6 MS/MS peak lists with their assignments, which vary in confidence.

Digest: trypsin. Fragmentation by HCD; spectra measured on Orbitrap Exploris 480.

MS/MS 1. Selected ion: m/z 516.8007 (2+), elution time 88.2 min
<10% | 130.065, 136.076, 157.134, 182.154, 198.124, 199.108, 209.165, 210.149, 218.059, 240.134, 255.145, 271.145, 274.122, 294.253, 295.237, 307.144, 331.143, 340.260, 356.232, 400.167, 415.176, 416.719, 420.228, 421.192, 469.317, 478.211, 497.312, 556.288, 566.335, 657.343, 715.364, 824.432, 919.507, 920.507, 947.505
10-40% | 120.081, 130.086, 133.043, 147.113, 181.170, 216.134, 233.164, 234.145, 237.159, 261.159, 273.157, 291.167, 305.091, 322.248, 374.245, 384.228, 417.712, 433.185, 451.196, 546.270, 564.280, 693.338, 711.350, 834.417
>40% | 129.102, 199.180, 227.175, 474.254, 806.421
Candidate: none found
Observed mass: 1031.587 Da

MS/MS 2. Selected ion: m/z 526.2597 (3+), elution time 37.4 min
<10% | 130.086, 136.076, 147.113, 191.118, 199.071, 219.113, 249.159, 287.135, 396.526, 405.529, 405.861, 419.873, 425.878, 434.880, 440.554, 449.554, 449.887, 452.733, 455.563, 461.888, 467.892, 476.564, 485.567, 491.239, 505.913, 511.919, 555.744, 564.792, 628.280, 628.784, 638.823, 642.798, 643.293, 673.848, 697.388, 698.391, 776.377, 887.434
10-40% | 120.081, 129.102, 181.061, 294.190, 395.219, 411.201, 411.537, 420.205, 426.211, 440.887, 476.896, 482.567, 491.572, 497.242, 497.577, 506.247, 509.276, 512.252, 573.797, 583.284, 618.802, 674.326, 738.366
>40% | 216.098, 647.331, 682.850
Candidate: TQ[Ammonia-loss]AFELDSDARRGK, probability 75%
Observed mass: 1575.757 Da
Assignments: y12²⁺ = 682.850, y11²⁺ = 647.331, y7²⁺ = 395.219, y10²⁺ = 573.797, y1-H2O = 129.102, y13²⁺ = 738.366, y5²⁺ = 294.190, imm(F) = 120.081, y9²⁺ = 509.276, y1 = 147.113, y1-NH3 = 130.086, y8-NH3 = 887.434, y11-NH3²⁺ = 638.823, y12-H2O²⁺ = 673.848, y8²⁺ = 452.733, y10-H2O²⁺ = 564.792

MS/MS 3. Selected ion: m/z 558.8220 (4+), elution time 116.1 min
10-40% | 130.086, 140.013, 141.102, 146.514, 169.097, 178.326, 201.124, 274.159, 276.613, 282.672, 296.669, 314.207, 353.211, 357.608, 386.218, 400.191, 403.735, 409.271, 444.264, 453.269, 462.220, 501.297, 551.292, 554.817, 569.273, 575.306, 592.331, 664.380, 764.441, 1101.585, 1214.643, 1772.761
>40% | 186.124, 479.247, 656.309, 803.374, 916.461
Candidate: QGRHLLTVLLK[Carbamidomethyl]LFSYC[Carbamidomethyl]VK, probability 90%
Precursor error: -1.1 ppm; Cleavages seen: 10 of 17; Observed mass: 2231.259 Da
Assignments: y6 = 803.374, y7 = 916.461, b4 = 479.247, y5 = 656.309, y1-NH3 = 130.086, b8²⁺ = 453.269, b5 = 592.331, b8-H2O²⁺ = 444.264, y8²⁺ = 551.292, y8 = 1101.585, b7²⁺ = 403.735, b9-NH3²⁺ = 501.297, b5²⁺ = 296.669, b5-NH3 = 575.306, y10²⁺ = 664.380, int(TV) = 201.124, y4 = 569.273, b4-NH3 = 462.220, y12²⁺ = 764.441, b6²⁺ = 353.211, int(LTV) = 314.207

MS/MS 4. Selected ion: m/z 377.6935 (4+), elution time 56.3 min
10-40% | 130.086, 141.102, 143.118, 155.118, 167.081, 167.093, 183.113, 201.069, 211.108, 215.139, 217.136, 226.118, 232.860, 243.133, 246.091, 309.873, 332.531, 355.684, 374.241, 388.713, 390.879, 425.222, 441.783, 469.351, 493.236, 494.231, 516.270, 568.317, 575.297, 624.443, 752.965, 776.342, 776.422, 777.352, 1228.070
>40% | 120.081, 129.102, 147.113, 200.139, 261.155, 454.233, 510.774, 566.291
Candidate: MNIELMHAH[Carbamidomethyl]INK, probability 70% or MNIELMH[Carbamidomethyl]AHINK, probability 5%
Localization is not certain.
Observed mass: 1506.745 Da
Assignments (first sequence): y1-H2O = 129.102, y8²⁺ = 510.774, y2 = 261.155, y9-H2O²⁺ = 566.291, y1 = 147.113, y7²⁺ = 454.233, y6²⁺ = 388.713, y1-NH3 = 130.086, y9²⁺ = 575.297, b2 = 246.091, y6 = 776.422, y4 = 568.317, y3 = 374.241, int(HAH[Carbamidomethyl]I) = 516.270

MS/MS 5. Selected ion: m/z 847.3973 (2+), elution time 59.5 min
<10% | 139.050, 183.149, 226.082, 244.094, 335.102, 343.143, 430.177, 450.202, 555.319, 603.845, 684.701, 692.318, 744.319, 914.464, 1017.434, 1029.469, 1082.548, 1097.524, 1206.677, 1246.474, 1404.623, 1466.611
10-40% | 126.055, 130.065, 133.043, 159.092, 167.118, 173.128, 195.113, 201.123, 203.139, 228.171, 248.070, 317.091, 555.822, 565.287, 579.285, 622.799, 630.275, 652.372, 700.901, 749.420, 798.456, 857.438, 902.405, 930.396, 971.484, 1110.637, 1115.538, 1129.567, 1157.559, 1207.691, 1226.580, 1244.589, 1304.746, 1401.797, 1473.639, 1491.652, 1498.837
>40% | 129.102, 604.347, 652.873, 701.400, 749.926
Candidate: KVPTSNTEGGWSC[Carbamidomethyl]SLA, probability 99%
Precursor error: +1.4 ppm; Cleavages seen: 8 of 15; Observed mass: 1692.780 Da
Assignments: imm(W) = 159.092, b11 = 1157.559, b10 = 971.484, b2 = 228.171, b8 = 857.438, y2 = 203.139, b12 = 1244.589, imm(C(cam)) = 133.043, int(PTSNTE) = 630.275, b14-H2O = 1473.639, b14 = 1491.652, int(SC[Carbamidomethyl]S-H2O) = 317.091, b11²⁺ = 579.285, b12-H2O = 1226.580, a11 = 1129.567, b12²⁺ = 622.799, int(EGG) = 244.094, int(SC[Carbamidomethyl]S) = 335.102, int(EGG-H2O) = 226.082, y14 = 1466.611, b9 = 914.464, b13 = 1404.623, y4 = 450.202

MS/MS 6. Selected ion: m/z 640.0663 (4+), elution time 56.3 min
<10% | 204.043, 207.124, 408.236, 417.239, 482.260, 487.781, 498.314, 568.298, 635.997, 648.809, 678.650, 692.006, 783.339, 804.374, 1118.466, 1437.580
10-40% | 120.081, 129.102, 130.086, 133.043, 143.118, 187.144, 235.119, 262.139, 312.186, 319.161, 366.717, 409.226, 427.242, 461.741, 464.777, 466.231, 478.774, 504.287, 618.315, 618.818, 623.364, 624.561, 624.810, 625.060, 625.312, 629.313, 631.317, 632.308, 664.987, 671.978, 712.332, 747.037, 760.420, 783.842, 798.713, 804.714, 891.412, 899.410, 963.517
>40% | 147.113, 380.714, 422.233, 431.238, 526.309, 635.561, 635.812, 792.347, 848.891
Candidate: [Carbamyl]-QRVVPHTLC[Carbamidomethyl]GAGSNDRNSVFGDK, probability 90%
Precursor error: +4.3 ppm; Cleavages seen: 13 of 22; Observed mass: 2556.236 Da
Assignments: precursor-H2O⁴⁺ = 635.561, y15²⁺ = 792.347, b4 = 526.309, precursor-NH3⁴⁺ = 635.812, b6²⁺ = 380.714, b7²⁺ = 431.238, b7-H2O²⁺ = 422.233, y16²⁺ = 848.891, y1 = 147.113, y14²⁺ = 712.332, y1-H2O = 129.102, y1-NH3 = 130.086, y3 = 319.161, y4 = 466.231, y17²⁺ = 899.410, imm(F) = 120.081, b6 = 760.420, y2 = 262.139, b3 = 427.242, y8²⁺ = 461.741, b3-H2O = 409.226, b8-H2O²⁺ = 478.774, imm(C(cam)) = 133.043, b22³⁺ iso1 = 804.714, int(PH) = 235.119, b5²⁺ = 312.186, b18³⁺ = 664.987, b20³⁺ = 747.037, y15-NH3²⁺ = 783.842, b5 = 623.364, y15-H2O²⁺ = 783.339, b8²⁺ = 487.781, b22³⁺ = 804.374, a4 = 498.314, int(PH-CO) = 207.124